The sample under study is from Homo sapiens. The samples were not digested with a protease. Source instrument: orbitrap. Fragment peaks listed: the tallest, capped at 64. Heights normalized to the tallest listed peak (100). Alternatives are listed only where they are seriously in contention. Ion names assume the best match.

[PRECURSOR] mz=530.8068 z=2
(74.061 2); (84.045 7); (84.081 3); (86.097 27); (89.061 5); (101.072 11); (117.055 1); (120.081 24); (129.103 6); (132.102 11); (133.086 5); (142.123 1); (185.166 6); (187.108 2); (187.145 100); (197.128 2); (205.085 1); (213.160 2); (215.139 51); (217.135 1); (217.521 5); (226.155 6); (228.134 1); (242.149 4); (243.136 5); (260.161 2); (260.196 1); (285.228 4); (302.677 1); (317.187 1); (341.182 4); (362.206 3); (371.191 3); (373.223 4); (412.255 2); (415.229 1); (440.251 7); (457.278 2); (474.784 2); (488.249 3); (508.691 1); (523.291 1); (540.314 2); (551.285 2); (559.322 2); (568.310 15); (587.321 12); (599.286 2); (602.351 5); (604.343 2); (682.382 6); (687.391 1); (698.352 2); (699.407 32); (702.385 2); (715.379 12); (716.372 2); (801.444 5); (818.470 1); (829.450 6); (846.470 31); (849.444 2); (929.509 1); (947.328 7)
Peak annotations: 132.102 y1 +L | 260.161 y2 +Q | 602.351 y5 +KDV | 699.407 y6 +P | 846.470 y7 +F | 215.139 b2 +TL | 362.206 b3 +F | 702.385 b6 +PKD | 801.444 b7 +V | 929.509 b8 +Q | 242.149 y2-H2O | 243.136 y2-NH3 | 682.382 y6-NH3 | 829.450 y7-NH3 | 415.229 y7-NH3^2+ | 197.128 b2-H2O | 74.061 a1 | 187.145 a2 | 226.155 internal PK | 228.134 internal VQ | 341.182 internal PKD | 373.223 internal FPK | 440.251 internal PKDV | 488.249 internal FPKD | 568.310 internal PKDVQ | 84.045 imm Q-NH3 | 84.081 imm K-NH3 | 86.097 imm L/I | 101.072 imm Q | 120.081 imm F
Sequence: TLFPKDVQL
Certainty: almost certain
PTMs: none | Calculated mass: 1059.5964 Da | Precursor mass error: +2.4 ppm | Intensity explained: 79% | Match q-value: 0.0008 | Protein match: Histone H3-like centromeric protein A (CENPA, P49450) | Taxon: Homo sapiens | Residues the ladder does not order: T1-L2, K5-D6